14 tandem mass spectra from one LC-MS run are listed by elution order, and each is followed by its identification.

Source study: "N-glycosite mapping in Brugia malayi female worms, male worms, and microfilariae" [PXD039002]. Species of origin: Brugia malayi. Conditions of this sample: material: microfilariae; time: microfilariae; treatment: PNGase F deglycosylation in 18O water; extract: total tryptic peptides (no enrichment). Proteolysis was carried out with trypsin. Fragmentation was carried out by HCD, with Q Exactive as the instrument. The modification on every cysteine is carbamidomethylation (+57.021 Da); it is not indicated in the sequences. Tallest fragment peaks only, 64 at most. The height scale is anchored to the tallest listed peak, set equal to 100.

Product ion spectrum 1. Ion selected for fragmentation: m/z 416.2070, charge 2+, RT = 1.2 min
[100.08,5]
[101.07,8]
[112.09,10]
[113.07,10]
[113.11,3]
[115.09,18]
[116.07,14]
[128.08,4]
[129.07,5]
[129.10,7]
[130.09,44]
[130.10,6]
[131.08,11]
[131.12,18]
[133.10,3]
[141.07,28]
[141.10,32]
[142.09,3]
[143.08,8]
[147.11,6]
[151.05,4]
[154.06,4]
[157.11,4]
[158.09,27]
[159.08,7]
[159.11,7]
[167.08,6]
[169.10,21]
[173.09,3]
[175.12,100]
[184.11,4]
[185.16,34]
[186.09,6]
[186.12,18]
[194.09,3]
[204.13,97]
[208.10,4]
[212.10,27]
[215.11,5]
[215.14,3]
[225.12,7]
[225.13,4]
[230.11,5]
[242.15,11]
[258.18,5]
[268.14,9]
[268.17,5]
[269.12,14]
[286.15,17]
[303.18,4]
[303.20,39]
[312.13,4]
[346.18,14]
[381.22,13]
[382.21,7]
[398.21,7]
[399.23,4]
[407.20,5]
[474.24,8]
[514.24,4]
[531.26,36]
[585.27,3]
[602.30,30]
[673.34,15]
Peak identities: y1 at 175.12, y3 at 346.18, y4 at 474.24, y5 at 531.26, y6 at 602.30, y7 at 673.34, b2 at 159.08, b3 at 230.11, y1-18 at 157.11, y1-17 at 158.09, y5-17 at 514.24, y6-17 at 585.27, b2-18 at 141.07, b3-18 at 212.10, a2 at 131.08, parent-18^2+ at 407.20, imm(Q) at 101.07, imm(R-17) at 112.09
Proposed sequence: GTAAGQGNR
How sure: confident, 99%
Theoretical neutral mass: 830.3995 Da
Precursor mass error: -0.0 ppm
Intensity explained: 38%
Bonds covered: 6 of 8

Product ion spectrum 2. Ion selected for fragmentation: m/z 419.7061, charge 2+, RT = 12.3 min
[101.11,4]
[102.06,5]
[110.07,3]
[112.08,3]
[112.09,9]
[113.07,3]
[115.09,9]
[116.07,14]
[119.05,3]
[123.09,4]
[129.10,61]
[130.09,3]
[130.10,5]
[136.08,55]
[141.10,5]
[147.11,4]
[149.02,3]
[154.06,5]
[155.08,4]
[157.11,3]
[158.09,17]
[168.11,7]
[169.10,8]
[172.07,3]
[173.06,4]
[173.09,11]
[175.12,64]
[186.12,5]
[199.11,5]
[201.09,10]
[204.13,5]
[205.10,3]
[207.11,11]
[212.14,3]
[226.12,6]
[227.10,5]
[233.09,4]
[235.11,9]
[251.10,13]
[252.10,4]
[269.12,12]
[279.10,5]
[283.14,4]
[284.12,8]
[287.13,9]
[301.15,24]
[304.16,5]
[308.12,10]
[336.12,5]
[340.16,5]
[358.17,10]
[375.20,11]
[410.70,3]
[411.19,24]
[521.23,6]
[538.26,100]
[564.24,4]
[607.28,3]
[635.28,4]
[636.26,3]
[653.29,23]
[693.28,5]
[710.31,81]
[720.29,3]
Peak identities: y1 at 147.11, y2 at 204.13, y5 at 538.26, y6 at 653.29, b2 at 186.12, b3 at 301.15, b4 at 358.17, b6 at 635.28, y1-18 at 129.10, y1-17 at 130.09, y5-17 at 521.23, y6-17 at 636.26, b2-18 at 168.11, b2-17 at 169.10, b3-18 at 283.14, b3-17 at 284.12, b4-18 at 340.16, a6 at 607.28, parent-18^2+ at 410.70, parent-17^2+ at 411.19, imm(K) at 101.11, imm(Y) at 136.08
Proposed sequence: GKDGNYGK
How sure: fairly confident, 95%
Theoretical neutral mass: 837.3981 Da
Precursor mass error: -0.5 ppm
Intensity explained: 48%
Bonds covered: 5 of 7
Species: Brugia malayi

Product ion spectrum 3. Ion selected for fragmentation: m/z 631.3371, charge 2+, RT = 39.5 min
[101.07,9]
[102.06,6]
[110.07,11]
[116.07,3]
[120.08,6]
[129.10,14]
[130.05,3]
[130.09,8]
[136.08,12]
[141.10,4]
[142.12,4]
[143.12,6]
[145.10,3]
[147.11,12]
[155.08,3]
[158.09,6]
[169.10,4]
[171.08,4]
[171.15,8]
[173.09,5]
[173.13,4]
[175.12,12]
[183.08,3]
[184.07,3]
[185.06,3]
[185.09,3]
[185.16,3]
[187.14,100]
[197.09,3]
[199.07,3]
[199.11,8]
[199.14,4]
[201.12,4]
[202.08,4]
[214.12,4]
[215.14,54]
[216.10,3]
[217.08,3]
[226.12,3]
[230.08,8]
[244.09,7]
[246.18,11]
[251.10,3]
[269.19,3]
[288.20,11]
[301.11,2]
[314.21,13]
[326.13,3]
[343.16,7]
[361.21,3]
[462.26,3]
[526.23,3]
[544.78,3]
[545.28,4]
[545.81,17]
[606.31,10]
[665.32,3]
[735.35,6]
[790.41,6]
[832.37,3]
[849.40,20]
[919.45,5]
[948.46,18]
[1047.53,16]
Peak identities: y1 at 147.11, y2 at 246.18, y3 at 361.21, y4 at 462.26, y6 at 606.31, y7 at 735.35, y8 at 849.40, y9 at 948.46, y10 at 1047.53, b2 at 215.14, b3 at 314.21, y1-18 at 129.10, y1-17 at 130.09, y8-17 at 832.37, a2 at 187.14, internal VV-28 at 171.15, internal TD-18 at 199.07, internal VV at 199.14, internal VN at 214.12, internal NE-28 at 216.10, internal TD at 217.08, internal NE at 244.09, internal NEG at 301.11, internal VNE at 343.16, imm(E) at 102.06
Proposed sequence: TLVVNEGSTDVK
How sure: confident, 99%
Theoretical neutral mass: 1260.6561 Da
Precursor mass error: +2.8 ppm
Intensity explained: 63%
Bonds covered: 9 of 11
Species: Brugia malayi

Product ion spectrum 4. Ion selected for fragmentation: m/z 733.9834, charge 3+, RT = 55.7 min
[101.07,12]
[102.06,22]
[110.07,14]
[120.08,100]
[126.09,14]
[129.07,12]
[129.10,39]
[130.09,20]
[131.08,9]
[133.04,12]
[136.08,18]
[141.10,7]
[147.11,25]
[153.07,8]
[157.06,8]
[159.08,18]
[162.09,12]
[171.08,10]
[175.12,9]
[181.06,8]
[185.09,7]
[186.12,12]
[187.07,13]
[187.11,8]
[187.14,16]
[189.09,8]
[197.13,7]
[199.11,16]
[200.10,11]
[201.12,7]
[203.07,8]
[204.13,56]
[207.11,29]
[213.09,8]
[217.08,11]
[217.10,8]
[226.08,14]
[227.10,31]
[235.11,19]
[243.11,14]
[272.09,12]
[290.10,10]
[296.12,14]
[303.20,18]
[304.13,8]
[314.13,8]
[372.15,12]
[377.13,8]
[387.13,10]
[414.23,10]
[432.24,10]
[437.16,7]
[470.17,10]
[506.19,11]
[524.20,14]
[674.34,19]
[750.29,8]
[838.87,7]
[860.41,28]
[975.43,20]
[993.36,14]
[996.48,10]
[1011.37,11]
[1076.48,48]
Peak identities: y1 at 147.11, y2 at 204.13, y3 at 303.20, y4 at 432.24, y6 at 674.34, y8 at 860.41, y9 at 975.43, y10 at 1076.48, y15^2+ at 838.87, b2 at 235.11, b4 at 437.16, b5 at 524.20, b7 at 750.29, b9 at 1011.37, y1-18 at 129.10, y1-17 at 130.09, y2-18 at 186.12, y2-17 at 187.11, y4-18 at 414.23, b2-18 at 217.10, b3-18 at 304.13, b5-18 at 506.19, b9-18 at 993.36, a2 at 207.11, internal GE-28 at 159.08, internal SP at 185.09, internal GE at 187.07, internal TD-28 at 189.09, internal PE-28 at 199.11, internal SD at 203.07, internal TD at 217.08, internal PE at 227.10, internal NQ at 243.11, internal SSD-18 at 272.09, internal SSD at 290.10, internal SPE-18 at 296.12, internal SPE at 314.13, internal ENQ at 372.15, internal SSDS at 377.13, internal PEC at 387.13, imm(Q) at 101.07, imm(E) at 102.06, imm(F) at 120.08, imm(C(cam)) at 133.04
Proposed sequence: FSSDSPECTITDGENQEVGK
How sure: confident, 99%
Theoretical neutral mass: 2198.9274 Da
Precursor mass error: +0.5 ppm
Intensity explained: 79%
Bonds covered: 13 of 19

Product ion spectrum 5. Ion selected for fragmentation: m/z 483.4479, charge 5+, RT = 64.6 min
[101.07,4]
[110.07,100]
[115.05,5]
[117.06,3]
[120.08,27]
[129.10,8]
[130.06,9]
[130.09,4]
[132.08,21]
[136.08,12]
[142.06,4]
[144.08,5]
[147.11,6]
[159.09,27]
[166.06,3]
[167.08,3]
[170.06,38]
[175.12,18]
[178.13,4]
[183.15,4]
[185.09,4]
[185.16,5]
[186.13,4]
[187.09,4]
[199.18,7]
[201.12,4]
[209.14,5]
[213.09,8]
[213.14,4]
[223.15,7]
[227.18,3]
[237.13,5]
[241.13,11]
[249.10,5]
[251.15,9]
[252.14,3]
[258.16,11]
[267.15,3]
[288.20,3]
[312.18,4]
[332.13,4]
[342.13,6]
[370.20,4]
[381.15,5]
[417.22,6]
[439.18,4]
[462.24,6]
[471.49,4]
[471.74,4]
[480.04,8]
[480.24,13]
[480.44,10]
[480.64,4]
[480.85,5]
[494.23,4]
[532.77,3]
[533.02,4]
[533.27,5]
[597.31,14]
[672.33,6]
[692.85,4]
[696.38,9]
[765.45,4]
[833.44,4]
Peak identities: y1 at 175.12, y2 at 312.18, y5 at 597.31, y6 at 696.38, y7 at 833.44, y7^2+ at 417.22, y12^2+ at 692.85, y12^3+ at 462.24, y17^3+ at 672.33, a2 at 258.16, parent-17^5+ at 480.04, internal PDE at 342.13, internal DQH at 381.15, internal PDEP at 439.18, internal LDQH at 494.23, imm(Q) at 101.07, imm(H) at 110.07, imm(W) at 159.09, parent-17^5+ 13C at 480.24, parent-17^5+ 13C2 at 480.44, parent-17^5+ 13C3 at 480.64
Proposed sequence: WVLDQHLHPDEPIHVDAVHR
How sure: fairly confident, 90%
Theoretical neutral mass: 2412.2087 Da
Precursor mass error: -2.3 ppm
Intensity explained: 48%
Bonds covered: 7 of 19
Species: Brugia malayi

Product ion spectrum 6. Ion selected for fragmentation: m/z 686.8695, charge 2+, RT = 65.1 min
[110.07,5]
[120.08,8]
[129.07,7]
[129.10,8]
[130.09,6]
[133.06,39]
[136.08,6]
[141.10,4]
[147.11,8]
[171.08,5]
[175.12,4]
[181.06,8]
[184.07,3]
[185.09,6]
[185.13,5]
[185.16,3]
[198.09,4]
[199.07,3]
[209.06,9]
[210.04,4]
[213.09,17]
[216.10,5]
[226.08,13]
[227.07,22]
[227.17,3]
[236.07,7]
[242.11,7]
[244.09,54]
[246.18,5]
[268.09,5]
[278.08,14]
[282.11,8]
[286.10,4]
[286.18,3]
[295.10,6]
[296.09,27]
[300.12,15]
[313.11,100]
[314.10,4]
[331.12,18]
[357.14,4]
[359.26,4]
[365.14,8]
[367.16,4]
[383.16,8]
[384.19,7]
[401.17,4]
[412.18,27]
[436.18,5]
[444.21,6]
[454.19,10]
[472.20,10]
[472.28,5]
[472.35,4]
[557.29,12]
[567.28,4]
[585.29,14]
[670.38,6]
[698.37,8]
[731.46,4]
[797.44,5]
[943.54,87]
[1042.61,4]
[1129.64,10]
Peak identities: y1 at 147.11, y2 at 246.18, y3 at 359.26, y4 at 472.35, y7 at 731.46, y9 at 943.54, y9^2+ at 472.28, y10 at 1042.61, y11 at 1129.64, b2 at 244.09, b3 at 331.12, y1-18 at 129.10, y1-17 at 130.09, b2-18 at 226.08, b2-17 at 227.07, b3-18 at 313.11, b3-17 at 314.10, b4-18 at 412.18, a2 at 216.10, internal PD-28 at 185.09, internal AL at 185.13, internal PD at 213.09, internal LL at 227.17, internal PDS-18 at 282.11, internal TAL at 286.18, internal PDS at 300.12, internal PDST at 401.17, internal PDSTA at 472.20, internal PDSTAL at 585.29
Proposed sequence: DQSVPDSTALLVK
How sure: confident, 99%
Theoretical neutral mass: 1371.7246 Da
Precursor mass error: -0.1 ppm
Intensity explained: 64%
Bonds covered: 8 of 12
Species: Brugia malayi

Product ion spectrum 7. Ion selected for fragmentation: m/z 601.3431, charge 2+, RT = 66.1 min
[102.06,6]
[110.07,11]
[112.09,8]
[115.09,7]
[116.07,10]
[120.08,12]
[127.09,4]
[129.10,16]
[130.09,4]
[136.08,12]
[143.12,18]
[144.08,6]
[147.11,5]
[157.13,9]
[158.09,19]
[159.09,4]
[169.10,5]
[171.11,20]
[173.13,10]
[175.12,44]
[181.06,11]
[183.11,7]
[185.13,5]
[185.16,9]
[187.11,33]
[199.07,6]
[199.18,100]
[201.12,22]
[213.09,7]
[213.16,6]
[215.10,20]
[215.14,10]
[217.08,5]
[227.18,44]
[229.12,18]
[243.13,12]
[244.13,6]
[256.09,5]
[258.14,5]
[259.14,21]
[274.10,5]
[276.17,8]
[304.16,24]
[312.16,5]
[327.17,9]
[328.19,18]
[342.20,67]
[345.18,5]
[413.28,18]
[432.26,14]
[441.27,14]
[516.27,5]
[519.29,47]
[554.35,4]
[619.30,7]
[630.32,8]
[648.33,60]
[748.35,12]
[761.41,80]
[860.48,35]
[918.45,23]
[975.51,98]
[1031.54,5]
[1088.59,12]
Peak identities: y1 at 175.12, y2 at 276.17, y4 at 432.26, y5 at 519.29, y6 at 648.33, y7 at 761.41, y8 at 860.48, y9 at 975.51, y10 at 1088.59, b2 at 227.18, b3 at 342.20, b4 at 441.27, b5 at 554.35, y1-17 at 158.09, y2-17 at 259.14, y6-18 at 630.32, a2 at 199.18, a4 at 413.28, internal VT-28 at 173.13, internal VT-18 at 183.11, internal VI-28 at 185.16, internal DV-28 at 187.11, internal ES-18 at 199.07, internal VT at 201.12, internal VI at 213.16, internal DV at 215.10, internal IE-28 at 215.14, internal ES at 217.08, internal LD at 229.12, internal IE at 243.13, internal SGV at 244.13, internal ESG-18 at 256.09, internal GVT at 258.14, internal ESG at 274.10, internal LDV at 328.19, internal SGVT at 345.18, imm(E) at 102.06, imm(R-17) at 112.09
Proposed sequence: ILDVIESGVTR
How sure: confident, 99%
Theoretical neutral mass: 1200.6714 Da
Precursor mass error: +0.2 ppm
Intensity explained: 78%
Bonds covered: 9 of 10
Species: Brugia malayi

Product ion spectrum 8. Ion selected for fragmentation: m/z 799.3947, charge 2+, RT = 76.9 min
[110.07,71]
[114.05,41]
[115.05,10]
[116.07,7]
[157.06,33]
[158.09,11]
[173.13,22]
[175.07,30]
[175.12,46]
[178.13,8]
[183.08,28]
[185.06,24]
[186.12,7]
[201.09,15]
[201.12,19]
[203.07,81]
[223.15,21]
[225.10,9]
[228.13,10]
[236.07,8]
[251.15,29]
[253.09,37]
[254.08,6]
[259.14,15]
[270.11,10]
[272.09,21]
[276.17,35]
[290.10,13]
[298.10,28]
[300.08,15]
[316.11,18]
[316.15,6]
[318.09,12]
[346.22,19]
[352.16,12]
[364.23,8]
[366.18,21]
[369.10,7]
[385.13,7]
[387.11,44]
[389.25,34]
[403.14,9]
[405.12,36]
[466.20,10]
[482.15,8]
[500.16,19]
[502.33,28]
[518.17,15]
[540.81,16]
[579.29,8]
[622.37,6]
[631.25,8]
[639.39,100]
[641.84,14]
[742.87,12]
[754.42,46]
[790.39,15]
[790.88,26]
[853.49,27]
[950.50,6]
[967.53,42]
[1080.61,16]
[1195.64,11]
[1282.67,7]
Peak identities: y1 at 175.12, y2 at 276.17, y3 at 389.25, y4 at 502.33, y5 at 639.39, y6 at 754.42, y7 at 853.49, y8 at 967.53, y9 at 1080.61, y9^2+ at 540.81, y10 at 1195.64, y11 at 1282.67, y11^2+ at 641.84, y13^2+ at 742.87, b1 at 114.05, b2 at 201.09, b3 at 316.11, b4 at 403.14, b5 at 518.17, b6 at 631.25, y1-17 at 158.09, y2-17 at 259.14, y5-17 at 622.37, y8-17 at 950.50, b2-18 at 183.08, b3-18 at 298.10, b4-18 at 385.13, b5-18 at 500.16, parent-18^2+ at 790.39, parent-17^2+ at 790.88, internal SD-28 at 175.07, internal SD-18 at 185.06, internal SD at 203.07, internal HL-28 at 223.15, internal DH-28 at 225.10, internal LN at 228.13, internal HL at 251.15, internal DH at 253.09, internal SDS-18 at 272.09, internal SDS at 290.10, internal DSD-18 at 300.08, internal SDL at 316.15, internal DSD at 318.09, internal VDH at 352.16, internal HLI at 364.23, internal DHL at 366.18, internal SDSD at 405.12, internal NVDH at 466.20, imm(H) at 110.07
Proposed sequence: [Acetyl]-ASDSDLNVDHLITR
How sure: confident, 99%
Theoretical neutral mass: 1596.7744 Da
Precursor mass error: +0.3 ppm
Intensity explained: 84%
Bonds covered: 13 of 13
Species: Brugia malayi

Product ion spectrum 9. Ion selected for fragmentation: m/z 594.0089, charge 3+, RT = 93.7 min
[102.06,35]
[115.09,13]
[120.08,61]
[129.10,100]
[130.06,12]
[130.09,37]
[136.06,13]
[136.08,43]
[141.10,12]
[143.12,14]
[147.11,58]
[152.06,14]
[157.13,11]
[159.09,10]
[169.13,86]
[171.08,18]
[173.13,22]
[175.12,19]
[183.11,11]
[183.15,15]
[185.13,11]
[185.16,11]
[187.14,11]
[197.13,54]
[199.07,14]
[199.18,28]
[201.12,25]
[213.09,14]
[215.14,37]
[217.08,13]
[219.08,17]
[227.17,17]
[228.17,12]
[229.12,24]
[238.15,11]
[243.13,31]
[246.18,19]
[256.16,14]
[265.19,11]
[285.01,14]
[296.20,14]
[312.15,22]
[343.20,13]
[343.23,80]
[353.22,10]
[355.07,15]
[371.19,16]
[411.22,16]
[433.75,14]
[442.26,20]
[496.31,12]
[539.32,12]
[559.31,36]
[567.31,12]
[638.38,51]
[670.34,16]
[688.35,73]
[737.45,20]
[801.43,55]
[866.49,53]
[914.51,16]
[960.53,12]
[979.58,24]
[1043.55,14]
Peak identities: y1 at 147.11, y2 at 246.18, y3 at 343.23, y5 at 559.31, y6 at 688.35, y7 at 801.43, y8 at 914.51, y9 at 1043.55, b2 at 228.17, b4 at 442.26, b5 at 539.32, b6 at 638.38, b7 at 737.45, b8 at 866.49, b8^2+ at 433.75, b9 at 979.58, y1-18 at 129.10, y1-17 at 130.09, y6-18 at 670.34, internal PVV at 296.20, internal VDP at 312.15, internal KVD at 343.20, internal VDPV at 411.22, imm(E) at 102.06
Proposed sequence: VKVDPVVEILESEPVK
How sure: confident, 99%
Theoretical neutral mass: 1779.0030 Da
Precursor mass error: +1.1 ppm
Intensity explained: 50%
Bonds covered: 12 of 15

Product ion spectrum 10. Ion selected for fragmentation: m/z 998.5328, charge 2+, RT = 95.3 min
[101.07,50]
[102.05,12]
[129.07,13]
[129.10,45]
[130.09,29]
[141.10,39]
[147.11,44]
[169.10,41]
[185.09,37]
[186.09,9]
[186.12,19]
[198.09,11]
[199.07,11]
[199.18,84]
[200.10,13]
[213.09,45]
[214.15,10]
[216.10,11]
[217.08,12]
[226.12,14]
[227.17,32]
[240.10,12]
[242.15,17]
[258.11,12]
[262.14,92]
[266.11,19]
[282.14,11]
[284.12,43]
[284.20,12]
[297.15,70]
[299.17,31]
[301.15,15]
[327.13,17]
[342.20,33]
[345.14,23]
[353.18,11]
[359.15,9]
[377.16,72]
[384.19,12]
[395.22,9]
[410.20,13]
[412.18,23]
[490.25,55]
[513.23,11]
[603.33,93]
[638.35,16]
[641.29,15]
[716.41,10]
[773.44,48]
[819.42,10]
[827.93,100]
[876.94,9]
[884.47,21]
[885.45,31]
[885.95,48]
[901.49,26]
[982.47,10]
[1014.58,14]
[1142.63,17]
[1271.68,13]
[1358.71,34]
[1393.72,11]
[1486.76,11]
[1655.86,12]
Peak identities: y1 at 147.11, y2 at 262.14, y3 at 377.16, y4 at 490.25, y5 at 603.33, y6 at 716.41, y7 at 773.44, y8 at 901.49, y9 at 1014.58, y10 at 1142.63, y11 at 1271.68, y12 at 1358.71, y13 at 1486.76, y15^2+ at 827.93, y16^2+ at 885.45, b2 at 227.17, b3 at 342.20, b6 at 638.35, b9 at 982.47, b13 at 1393.72, y1-18 at 129.10, y1-17 at 130.09, y3-18 at 359.15, y8-17 at 884.47, y15-17^2+ at 819.42, y16-17^2+ at 876.94, a2 at 199.18, internal PA-28 at 141.10, internal PA at 169.10, internal DP-28 at 185.09, internal QG at 186.09, internal QS-18 at 198.09, internal SE-18 at 199.07, internal AQ at 200.10, internal DP at 213.09, internal QI-28 at 214.15, internal QS at 216.10, internal SE at 217.08, internal EQ-18 at 240.10, internal QI at 242.15, internal EQ at 258.11, internal DPA at 284.12, internal GIL at 284.20, internal PAQ at 297.15, internal IQG at 299.17, internal QSE-18 at 327.13, internal QSE at 345.14, internal PAQS at 384.19, internal DPAQ at 412.18, internal PAQSE at 513.23, internal PAQSEQ at 641.29, imm(Q) at 101.07, imm(E) at 102.05, y16^2+ 13C at 885.95
Proposed sequence: IIDPAQSEQIQGILLDDK
How sure: confident, 99%
Theoretical neutral mass: 1995.0524 Da
Precursor mass error: -0.7 ppm
Intensity explained: 92%
Bonds covered: 15 of 17
Species: Brugia malayi

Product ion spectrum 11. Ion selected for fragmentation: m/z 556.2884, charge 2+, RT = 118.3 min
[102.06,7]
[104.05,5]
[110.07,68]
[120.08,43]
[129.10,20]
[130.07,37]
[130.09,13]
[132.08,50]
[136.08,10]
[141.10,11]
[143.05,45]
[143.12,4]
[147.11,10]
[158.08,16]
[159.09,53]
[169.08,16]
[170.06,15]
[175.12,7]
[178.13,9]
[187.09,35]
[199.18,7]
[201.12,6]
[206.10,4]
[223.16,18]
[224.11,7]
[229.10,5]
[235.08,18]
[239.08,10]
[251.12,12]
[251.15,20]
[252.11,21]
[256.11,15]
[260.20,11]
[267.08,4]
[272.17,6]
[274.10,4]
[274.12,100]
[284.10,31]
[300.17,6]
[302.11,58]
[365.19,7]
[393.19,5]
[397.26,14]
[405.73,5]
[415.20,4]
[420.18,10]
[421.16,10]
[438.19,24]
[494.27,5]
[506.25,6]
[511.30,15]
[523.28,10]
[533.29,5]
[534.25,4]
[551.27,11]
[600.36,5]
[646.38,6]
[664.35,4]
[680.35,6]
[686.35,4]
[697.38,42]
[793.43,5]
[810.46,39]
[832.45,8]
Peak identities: y1 at 147.11, y2 at 260.20, y3 at 397.26, y4 at 511.30, y5 at 697.38, y6 at 810.46, y6^2+ at 405.73, b2 at 302.11, b3 at 415.20, y1-18 at 129.10, y1-17 at 130.09, y4-17 at 494.27, y5-17 at 680.35, y6-17 at 793.43, b2-18 at 284.10, a2 at 274.12, internal HL-28 at 223.16, internal NH-28 at 224.11, internal HL at 251.15, internal NH at 252.11, internal WI-28 at 272.17, internal WI at 300.17, internal NHL at 365.19, internal WNH at 438.19, internal IWNH at 551.27, imm(H) at 110.07, imm(W) at 159.09
Proposed sequence: DWIWNHLK
How sure: confident, 99%
Theoretical neutral mass: 1110.5611 Da
Precursor mass error: +1.1 ppm
Intensity explained: 57%
Bonds covered: 6 of 7
Species: Brugia malayi

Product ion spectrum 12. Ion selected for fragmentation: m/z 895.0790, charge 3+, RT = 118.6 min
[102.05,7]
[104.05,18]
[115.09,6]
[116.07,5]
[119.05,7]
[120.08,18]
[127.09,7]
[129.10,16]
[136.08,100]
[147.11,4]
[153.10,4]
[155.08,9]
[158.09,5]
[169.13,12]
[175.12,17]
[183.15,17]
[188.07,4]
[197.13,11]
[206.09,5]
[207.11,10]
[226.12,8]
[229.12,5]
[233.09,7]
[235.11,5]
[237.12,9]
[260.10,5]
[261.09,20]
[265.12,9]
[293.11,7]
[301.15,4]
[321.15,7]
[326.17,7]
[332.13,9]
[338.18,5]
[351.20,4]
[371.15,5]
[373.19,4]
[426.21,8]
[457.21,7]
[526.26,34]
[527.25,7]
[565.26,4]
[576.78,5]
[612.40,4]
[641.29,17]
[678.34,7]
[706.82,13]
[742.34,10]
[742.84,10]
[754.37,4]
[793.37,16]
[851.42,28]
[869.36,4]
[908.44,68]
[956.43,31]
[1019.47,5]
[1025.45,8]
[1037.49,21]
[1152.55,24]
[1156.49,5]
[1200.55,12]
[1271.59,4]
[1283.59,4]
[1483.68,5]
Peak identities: y1 at 175.12, y2 at 338.18, y4 at 526.26, y5 at 641.29, y6 at 754.37, y7 at 851.42, y7^2+ at 426.21, y8 at 908.44, y9 at 1037.49, y10 at 1200.55, y11 at 1271.59, b3 at 301.15, b5 at 565.26, b6 at 678.34, b7 at 793.37, b8 at 956.43, b9^2+ at 527.25, b10 at 1152.55, b10^2+ at 576.78, b11 at 1283.59, b12^2+ at 706.82, b13 at 1483.68, b13^2+ at 742.34, y1-17 at 158.09, y2-17 at 321.15, y9-18 at 1019.47, internal GP-28 at 127.09, internal GP at 155.08, internal PV-28 at 169.13, internal PV at 197.13, internal AY-28 at 207.11, internal LD at 229.12, internal ME-28 at 233.09, internal AY at 235.11, internal TY-28 at 237.12, internal ME at 261.09, internal TY at 265.12, internal YE at 293.11, internal PID at 326.17, internal MEA at 332.13, internal PVME at 457.21, imm(E) at 102.05, imm(M) at 104.05, imm(Y) at 136.08, b13^2+ 13C at 742.84
Proposed sequence: KGDTYLDYPVMEAYEGPIDSTYR
How sure: confident, 99%
Theoretical neutral mass: 2682.2159 Da
Precursor mass error: -0.3 ppm
Intensity explained: 83%
Bonds covered: 18 of 22

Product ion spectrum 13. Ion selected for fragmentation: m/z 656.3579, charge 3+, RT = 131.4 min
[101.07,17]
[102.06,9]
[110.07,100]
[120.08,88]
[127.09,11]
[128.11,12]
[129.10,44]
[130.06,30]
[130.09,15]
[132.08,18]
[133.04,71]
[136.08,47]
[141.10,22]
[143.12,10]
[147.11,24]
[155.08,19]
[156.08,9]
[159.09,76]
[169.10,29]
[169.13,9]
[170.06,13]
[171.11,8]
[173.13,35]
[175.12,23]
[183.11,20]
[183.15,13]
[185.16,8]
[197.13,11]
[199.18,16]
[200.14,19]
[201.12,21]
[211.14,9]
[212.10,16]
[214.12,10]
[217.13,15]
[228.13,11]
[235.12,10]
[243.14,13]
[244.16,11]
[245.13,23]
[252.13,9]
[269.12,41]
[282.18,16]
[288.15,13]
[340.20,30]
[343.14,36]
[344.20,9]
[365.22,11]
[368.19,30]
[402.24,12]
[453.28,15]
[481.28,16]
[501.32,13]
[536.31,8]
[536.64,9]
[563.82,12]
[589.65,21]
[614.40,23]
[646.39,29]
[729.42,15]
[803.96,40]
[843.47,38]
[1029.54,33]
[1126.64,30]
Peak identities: y1 at 147.11, y3 at 365.22, y3^2+ at 183.11, y6 at 646.39, y10 at 1126.64, y10^2+ at 563.82, y16^2+ at 803.96, y16^3+ at 536.31, y17^3+ at 589.65, b2 at 201.12, y1-18 at 129.10, y1-17 at 130.09, y2-18 at 200.14, b3-18 at 343.14, a2 at 173.13, internal PGG at 212.10, internal GGV at 214.12, internal PGGG at 269.12, internal PAL at 282.18, internal PFV at 344.20, internal PGGGV at 368.19, imm(H) at 110.07, imm(F) at 120.08, imm(C(cam)) at 133.04, y16^3+ 13C at 536.64
Proposed sequence: VTCPGGGVLPFVHPALFAK
How sure: fairly confident, 90%
Theoretical neutral mass: 1966.0499 Da
Precursor mass error: +1.0 ppm
Intensity explained: 51%
Bonds covered: 6 of 18
Another precursor seems to contribute: LGIWNDLVNLR (2+), giving b2 at 171.11, y1 at 175.12, y3 at 402.24, y4 at 501.32, y5 at 614.40, y6 at 729.42, y7 at 843.47, y8 at 1029.54

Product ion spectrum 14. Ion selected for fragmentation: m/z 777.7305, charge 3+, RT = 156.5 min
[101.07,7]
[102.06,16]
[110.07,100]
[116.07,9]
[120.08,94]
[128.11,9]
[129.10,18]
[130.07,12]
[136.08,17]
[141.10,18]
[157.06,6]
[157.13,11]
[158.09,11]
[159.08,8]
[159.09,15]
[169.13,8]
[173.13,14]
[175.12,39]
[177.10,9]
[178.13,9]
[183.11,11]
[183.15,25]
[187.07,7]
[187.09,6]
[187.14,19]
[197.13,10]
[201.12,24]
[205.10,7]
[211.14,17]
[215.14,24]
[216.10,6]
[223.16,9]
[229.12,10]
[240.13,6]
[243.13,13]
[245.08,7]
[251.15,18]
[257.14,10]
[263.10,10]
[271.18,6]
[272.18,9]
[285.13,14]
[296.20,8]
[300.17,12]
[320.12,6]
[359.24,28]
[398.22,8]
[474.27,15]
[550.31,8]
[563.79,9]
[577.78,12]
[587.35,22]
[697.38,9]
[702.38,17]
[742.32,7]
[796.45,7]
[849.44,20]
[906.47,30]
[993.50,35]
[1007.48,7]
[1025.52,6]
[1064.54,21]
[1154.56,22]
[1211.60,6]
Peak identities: y1 at 175.12, y3 at 359.24, y4 at 474.27, y5 at 587.35, y6 at 702.38, y7 at 849.44, y8 at 906.47, y9 at 993.50, y10 at 1064.54, b2 at 300.17, b4 at 550.31, b5 at 697.38, b6 at 796.45, b8 at 1025.52, b9 at 1154.56, b9^2+ at 577.78, y1-17 at 158.09, y2-17 at 271.18, a2 at 272.18, internal AS at 159.08, internal GF-28 at 177.10, internal DA at 187.07, internal DL-28 at 201.12, internal GF at 205.10, internal EL-28 at 215.14, internal ASG at 216.10, internal LH-28 at 223.16, internal DL at 229.12, internal EL at 243.13, internal DE at 245.08, internal LH at 251.15, internal HF-28 at 257.14, internal FD at 263.10, internal HF at 285.13, internal GFD at 320.12, internal LHF at 398.22, imm(E) at 102.06, imm(H) at 110.07, imm(F) at 120.08, imm(W) at 159.09
Proposed sequence: IWLHFVNDELASGFDLDALR
How sure: confident, 99%
Theoretical neutral mass: 2330.1695 Da
Precursor mass error: +0.1 ppm
Intensity explained: 73%
Bonds covered: 15 of 19
Species: Brugia malayi